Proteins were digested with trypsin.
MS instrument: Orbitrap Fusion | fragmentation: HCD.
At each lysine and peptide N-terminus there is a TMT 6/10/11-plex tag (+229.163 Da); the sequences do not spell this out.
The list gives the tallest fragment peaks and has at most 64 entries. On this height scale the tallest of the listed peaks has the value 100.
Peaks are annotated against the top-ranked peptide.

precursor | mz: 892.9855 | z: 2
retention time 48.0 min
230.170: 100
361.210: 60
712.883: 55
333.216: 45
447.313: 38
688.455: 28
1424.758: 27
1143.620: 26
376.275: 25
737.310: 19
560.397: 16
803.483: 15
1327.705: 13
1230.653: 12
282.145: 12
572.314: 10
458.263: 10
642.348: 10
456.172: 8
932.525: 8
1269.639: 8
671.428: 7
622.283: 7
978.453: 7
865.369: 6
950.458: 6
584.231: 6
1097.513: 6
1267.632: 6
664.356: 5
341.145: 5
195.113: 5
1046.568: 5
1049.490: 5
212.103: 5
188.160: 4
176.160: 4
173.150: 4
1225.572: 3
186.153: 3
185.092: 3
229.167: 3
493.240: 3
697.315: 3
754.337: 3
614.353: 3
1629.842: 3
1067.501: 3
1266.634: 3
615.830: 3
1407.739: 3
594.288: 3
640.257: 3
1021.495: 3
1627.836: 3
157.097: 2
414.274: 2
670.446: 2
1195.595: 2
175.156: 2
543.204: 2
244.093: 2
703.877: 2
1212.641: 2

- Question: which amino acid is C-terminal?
  Lysine [K].

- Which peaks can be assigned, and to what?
  376.275 is y1 +K, 447.313 is y2 +A, 560.397 is y3 +I, 688.455 is y4 +Q, 803.483 is y5 +D, 932.525 is y6 +E, 1046.568 is y7 +N, 1143.620 is y8 +P, 572.314 is y8++, 1230.653 is y9 +S, 615.830 is y9++, 1327.705 is y10 +P, 664.356 is y10++, 1424.758 is y11 +P, 712.883 is y11++, 361.210 is b1 +M, 458.263 is b2 +P, 642.348 is b4 +PS, 1097.513 is b8, 1225.572 is b9 +Q, 670.446 is y4-H2O, 671.428 is y4-NH3, 1212.641 is y9-H2O, 1407.739 is y11-NH3, 703.877 is y11-H2O++, 333.216 is a1, 614.353 is a4, 157.097 is int. PS-CO, 185.092 is int. PS, 195.113 is int. PP, 212.103 is int. PN, 244.093 is int. NE, 282.145 is int. PPS, 341.145 is int. PNE, 456.172 is int. PNED, 493.240 is int. PPSPN, 584.231 is int. PNEDQ, 622.283 is int. PPSPNE, 640.257 is int. PSPNED, 697.315 is int. PNEDQI, 230.170 is cleaved tag

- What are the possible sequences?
  MPPSPNEDQIAK, 0.99

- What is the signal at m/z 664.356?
  You are looking at y10++ at m/z 664.356, which corresponds to the last 10 residues (PSPNEDQIAK), charge 2+.